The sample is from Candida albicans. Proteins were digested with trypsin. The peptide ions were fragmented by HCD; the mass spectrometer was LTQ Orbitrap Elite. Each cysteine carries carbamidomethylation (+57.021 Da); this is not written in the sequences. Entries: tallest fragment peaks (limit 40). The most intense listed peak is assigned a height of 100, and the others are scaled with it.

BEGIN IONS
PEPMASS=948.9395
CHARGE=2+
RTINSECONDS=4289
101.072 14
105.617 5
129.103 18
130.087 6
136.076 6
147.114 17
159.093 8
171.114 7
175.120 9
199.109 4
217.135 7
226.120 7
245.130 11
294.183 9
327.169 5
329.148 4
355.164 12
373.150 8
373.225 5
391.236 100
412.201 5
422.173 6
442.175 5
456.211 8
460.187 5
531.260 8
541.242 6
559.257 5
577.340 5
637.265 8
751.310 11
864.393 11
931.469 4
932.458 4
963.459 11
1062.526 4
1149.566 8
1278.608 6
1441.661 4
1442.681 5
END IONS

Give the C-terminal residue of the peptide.
Lysine, written K.

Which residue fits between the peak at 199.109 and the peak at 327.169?
Gap of 128.060 observed, consistent with residue mass 128.059 for glutamine (Q).

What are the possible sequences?
TPQEYESVVLNSQCDK (prob. 99%)

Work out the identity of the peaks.
147.114 (y1 +K), 422.173 (y3 +CD), 637.265 (y5 +SQ), 751.310 (y6 +N), 864.393 (y7 +L), 963.459 (y8 +V), 1062.526 (y9 +V), 1149.566 (y10 +S), 1278.608 (y11 +E), 1441.661 (y12 +Y), 199.109 (b2 +TP), 327.169 (b3 +Q), 456.211 (b4 +E), 129.103 (y1-H2O), 130.087 (y1-NH3), 171.114 (a2), 355.164 (int PQE), 101.072 (imm(Q)), 136.076 (imm(Y))

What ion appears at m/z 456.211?
The peak at m/z 456.211 is b4: the first 4 residues (TPQE), charge 1+.

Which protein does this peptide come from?
Long chronological lifespan protein 2 (LCL2, Q59PT4), residues 40 to 55.

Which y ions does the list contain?
y1, y3, y5, y6, y7, y8, y9, y10, y11 and y12.

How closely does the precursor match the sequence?
The calculated value is m/z 948.9358, and the resulting error is +3.9 ppm.